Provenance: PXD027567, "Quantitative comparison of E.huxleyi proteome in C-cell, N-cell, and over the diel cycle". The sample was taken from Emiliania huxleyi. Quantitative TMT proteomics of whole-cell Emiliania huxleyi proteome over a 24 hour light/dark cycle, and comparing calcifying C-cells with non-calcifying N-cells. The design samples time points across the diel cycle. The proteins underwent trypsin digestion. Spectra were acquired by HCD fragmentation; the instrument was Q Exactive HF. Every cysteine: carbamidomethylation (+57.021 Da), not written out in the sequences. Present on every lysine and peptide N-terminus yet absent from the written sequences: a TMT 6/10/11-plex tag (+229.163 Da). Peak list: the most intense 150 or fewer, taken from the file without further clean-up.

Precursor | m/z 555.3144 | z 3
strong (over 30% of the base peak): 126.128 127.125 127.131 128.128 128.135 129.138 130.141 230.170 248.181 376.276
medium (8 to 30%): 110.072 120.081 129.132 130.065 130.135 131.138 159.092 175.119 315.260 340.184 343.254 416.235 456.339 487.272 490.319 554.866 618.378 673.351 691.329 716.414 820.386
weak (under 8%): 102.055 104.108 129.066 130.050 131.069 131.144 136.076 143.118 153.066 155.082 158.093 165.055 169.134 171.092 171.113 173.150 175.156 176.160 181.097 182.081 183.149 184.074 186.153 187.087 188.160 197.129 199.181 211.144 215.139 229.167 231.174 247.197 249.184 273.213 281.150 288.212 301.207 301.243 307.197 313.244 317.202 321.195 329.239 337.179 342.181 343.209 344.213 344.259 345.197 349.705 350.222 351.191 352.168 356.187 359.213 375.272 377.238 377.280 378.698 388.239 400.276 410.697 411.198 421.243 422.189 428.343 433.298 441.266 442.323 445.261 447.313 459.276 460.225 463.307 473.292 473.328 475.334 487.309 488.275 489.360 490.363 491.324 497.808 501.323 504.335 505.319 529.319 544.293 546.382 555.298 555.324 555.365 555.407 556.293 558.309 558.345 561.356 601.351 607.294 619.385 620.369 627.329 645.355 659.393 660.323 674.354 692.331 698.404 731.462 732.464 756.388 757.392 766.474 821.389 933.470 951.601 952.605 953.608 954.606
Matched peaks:
- tag reporter, 126.13
- tag reporter, 127.13
- tag reporter, 127.13
- tag reporter, 128.13
- tag reporter, 128.14
- tag reporter, 129.13
- tag reporter, 129.14
- tag reporter, 130.14
- tag reporter, 130.14
- tag reporter, 131.14
- tag reporter, 131.14
- W immonium, 159.09
- tag ion, 230.17
- tag ion 13C, 231.17
- a1+, 317.20
- b1+, 345.20
- y1+, 376.28
- y1+ 13C, 377.28
- a2+, 388.24
- b2+, 416.24
- a3+, 459.28
- y2-NH3+, 473.29
- b3+, 487.27
- b3+ 13C, 488.28
- y2+, 490.32
- y2+ 13C, 491.32
- y3+, 561.36
- y4-NH3+, 601.35
- y4+, 618.38
- y4+ 13C, 619.39
- a4+, 645.36
- b4+, 673.35
- b4+ 13C, 674.35
- y5+, 731.46
- y5+ 13C, 732.46
- b5-CH4SO+, 756.39
- b5-CH4SO+ 13C, 757.39
- b5+, 820.39
- b5+ 13C, 821.39
- b6+, 933.47
Potential peptides:
1. DAAWM(ox)IIGANK	0.99
Mods: oxidation on M5
Elemental formula: C69[13C]8H124N16[15N]2O20S
Calculated mass: 1662.9169 Da
Precursor error: +2.7 ppm
Bonds covered: 10 of 10
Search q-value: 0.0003